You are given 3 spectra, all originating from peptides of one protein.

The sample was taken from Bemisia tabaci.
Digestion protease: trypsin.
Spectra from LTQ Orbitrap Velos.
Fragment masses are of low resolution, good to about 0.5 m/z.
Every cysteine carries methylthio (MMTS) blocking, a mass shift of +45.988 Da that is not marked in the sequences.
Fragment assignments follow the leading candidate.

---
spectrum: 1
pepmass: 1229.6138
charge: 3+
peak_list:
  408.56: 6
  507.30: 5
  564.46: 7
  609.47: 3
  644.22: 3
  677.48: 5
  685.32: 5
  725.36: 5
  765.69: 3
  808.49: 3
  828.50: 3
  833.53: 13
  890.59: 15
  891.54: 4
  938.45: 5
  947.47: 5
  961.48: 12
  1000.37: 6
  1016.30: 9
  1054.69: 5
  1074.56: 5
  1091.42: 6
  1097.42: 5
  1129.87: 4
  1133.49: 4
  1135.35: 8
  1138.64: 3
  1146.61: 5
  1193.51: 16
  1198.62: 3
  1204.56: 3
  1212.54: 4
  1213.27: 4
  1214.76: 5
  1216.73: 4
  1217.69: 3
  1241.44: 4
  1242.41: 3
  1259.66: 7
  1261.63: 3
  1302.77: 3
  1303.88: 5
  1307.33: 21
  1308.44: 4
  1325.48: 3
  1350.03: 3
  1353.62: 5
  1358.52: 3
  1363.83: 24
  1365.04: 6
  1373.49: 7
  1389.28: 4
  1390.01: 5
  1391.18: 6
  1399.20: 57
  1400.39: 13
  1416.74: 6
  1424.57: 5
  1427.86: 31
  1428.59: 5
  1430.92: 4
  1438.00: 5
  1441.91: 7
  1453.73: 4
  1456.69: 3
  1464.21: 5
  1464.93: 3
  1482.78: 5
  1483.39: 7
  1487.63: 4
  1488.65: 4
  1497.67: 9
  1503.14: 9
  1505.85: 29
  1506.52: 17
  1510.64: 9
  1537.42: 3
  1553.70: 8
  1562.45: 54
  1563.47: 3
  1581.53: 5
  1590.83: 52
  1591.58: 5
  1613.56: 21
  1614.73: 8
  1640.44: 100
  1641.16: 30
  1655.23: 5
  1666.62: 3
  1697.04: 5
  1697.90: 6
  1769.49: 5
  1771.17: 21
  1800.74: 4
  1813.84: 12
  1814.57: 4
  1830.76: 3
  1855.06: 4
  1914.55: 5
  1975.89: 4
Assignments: y5 564.46; y6 677.48; b6-18 685.32; y8 833.53; y9 890.59; y10 961.48; y11 1074.56; b22^2+ 1193.51; y13 1302.77; b24^2+ 1307.33; b25^2+ 1363.83; b26^2+ or y27^2+ 1399.20; b27^2+ 1427.86; y28^2+ 1464.21; b29^2+ 1505.85; b30-18^2+ or b30-17^2+ 1553.70; b30^2+ 1562.45; y31^2+ or b31^2+ 1590.83; b14 1613.56; b14 13C 1614.73; b32^2+ 1640.44; y32^2+ 1641.16; b34^2+ or y34-18^2+ 1771.17; b16 1813.84
Interpretation: QYNTPVGMYSEETIAETLSAQAEVLAGGVIGVNFK [0.99]

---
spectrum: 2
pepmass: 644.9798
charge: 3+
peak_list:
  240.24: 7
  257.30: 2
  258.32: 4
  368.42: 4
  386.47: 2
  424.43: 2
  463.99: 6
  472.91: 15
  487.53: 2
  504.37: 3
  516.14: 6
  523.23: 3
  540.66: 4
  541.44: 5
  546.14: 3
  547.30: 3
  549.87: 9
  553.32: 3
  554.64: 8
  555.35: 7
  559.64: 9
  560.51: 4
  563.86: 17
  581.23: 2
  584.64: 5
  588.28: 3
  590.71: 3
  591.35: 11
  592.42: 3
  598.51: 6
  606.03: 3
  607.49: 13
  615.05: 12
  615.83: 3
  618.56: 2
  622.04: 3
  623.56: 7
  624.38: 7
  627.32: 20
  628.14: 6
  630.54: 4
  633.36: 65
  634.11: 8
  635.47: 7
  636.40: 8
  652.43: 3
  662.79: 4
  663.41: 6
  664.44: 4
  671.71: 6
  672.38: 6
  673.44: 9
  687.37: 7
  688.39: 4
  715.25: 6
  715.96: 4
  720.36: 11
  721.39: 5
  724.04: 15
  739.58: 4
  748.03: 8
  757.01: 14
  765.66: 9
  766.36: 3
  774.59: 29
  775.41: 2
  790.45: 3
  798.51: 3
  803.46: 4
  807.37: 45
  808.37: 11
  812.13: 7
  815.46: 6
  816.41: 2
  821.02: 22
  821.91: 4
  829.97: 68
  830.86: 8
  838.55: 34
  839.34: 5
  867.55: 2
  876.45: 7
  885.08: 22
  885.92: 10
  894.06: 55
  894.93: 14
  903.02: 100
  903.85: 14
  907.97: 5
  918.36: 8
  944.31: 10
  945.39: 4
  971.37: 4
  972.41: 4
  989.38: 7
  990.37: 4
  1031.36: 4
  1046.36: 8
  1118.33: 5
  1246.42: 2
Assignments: y8^2+ 472.91; y4 504.37; y10^2+ or y15^3+ 559.64; b10^2+ 563.86; b5 588.28; y5 591.35; y5 13C 592.42; b11^2+ 607.49; y11-18^2+ 615.05; y12^2+ 673.44; b6 687.37; b6 13C 688.39; y6 720.36; y6 13C 721.39; y13^2+ 724.04; b14-18^2+ 757.01; b14^2+ or y14-18^2+ 765.66; y14^2+ 774.59; y7 807.37; y7 13C 808.37; b7 815.46; b7 13C 816.41; b15-18^2+ 821.02; b15^2+ 829.97; y15^2+ 838.55; b16-18^2+ 885.08; b16^2+ 894.06; y16^2+ 903.02; y8 944.31; y8 13C 945.39; b9 989.38; b9 13C 990.37; y9 1031.36; y11 1246.42
Interpretation: KEQTTVQSSHSESTQQK [0.99]

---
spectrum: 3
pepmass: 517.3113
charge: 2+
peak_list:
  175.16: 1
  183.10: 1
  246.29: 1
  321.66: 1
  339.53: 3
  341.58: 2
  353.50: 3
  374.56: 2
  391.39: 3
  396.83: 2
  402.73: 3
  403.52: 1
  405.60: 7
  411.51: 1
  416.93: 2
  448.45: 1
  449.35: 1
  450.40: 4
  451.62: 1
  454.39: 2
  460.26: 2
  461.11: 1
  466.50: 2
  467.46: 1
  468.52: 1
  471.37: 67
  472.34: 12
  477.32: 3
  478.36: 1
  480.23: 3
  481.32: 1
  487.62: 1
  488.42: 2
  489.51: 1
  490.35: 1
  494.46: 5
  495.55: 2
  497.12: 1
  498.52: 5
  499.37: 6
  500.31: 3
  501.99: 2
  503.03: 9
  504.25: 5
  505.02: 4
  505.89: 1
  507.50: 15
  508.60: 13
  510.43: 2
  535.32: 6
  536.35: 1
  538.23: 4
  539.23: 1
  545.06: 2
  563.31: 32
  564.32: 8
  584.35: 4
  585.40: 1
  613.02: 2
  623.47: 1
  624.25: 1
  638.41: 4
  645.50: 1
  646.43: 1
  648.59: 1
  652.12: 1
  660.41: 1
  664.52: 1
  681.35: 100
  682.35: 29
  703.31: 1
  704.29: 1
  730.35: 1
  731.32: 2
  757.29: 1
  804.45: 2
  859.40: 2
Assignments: b4 450.40; y4-17 454.39; y4 471.37; y4 13C 472.34; a5 535.32; b5 563.31; b5 13C 564.32; y5 584.35; y5 13C 585.40; y6 681.35; y6 13C 682.35
Interpretation: [Gln->pyro-Glu]-QLKPIPQAR [0.99]

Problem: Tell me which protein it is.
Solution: PDZ and LIM domain protein Zasp (BEMITA_LOCUS6329, A0A9P0CF36).